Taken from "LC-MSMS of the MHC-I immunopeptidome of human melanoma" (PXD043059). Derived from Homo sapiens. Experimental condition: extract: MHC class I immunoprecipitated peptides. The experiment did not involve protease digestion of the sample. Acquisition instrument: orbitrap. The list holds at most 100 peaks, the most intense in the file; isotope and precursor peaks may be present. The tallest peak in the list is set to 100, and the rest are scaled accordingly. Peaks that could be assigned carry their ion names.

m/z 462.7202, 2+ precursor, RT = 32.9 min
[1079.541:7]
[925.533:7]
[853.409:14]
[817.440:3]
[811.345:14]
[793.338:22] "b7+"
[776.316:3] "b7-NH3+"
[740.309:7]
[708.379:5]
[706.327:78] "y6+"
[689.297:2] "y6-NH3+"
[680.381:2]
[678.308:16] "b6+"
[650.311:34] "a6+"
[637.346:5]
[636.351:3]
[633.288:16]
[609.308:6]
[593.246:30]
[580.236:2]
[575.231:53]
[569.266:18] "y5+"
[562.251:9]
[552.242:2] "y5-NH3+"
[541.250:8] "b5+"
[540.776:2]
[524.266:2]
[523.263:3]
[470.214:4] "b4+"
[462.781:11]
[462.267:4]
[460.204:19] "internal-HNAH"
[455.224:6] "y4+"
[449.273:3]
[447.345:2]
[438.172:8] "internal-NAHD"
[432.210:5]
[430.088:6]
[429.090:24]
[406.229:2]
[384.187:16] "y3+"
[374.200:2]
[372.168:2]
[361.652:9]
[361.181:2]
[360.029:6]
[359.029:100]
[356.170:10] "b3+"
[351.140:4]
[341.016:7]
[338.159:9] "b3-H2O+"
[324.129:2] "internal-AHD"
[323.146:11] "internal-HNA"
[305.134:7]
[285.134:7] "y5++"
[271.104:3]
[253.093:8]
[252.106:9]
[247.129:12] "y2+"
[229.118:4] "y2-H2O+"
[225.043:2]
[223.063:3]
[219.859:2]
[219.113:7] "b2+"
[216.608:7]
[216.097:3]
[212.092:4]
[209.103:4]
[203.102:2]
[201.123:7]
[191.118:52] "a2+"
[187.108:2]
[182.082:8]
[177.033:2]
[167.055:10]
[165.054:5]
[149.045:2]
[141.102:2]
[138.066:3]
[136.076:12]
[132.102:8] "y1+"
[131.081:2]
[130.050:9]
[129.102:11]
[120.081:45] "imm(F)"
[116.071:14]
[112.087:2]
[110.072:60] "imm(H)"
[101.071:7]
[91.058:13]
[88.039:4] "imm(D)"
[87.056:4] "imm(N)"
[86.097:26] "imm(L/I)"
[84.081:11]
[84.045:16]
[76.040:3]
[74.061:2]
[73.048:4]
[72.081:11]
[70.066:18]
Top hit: AFHNAHDL [very strong, 99%]
Elemental formula: C41H57N13O12 | Error: +1.0 ppm | Matched intensity: 45% | Bond coverage: 6 of 7 | From protein: Cohesin subunit SA-2 (STAG2, Q8N3U4) | Residues: 696-703 | Neutral mass: 923.426 Da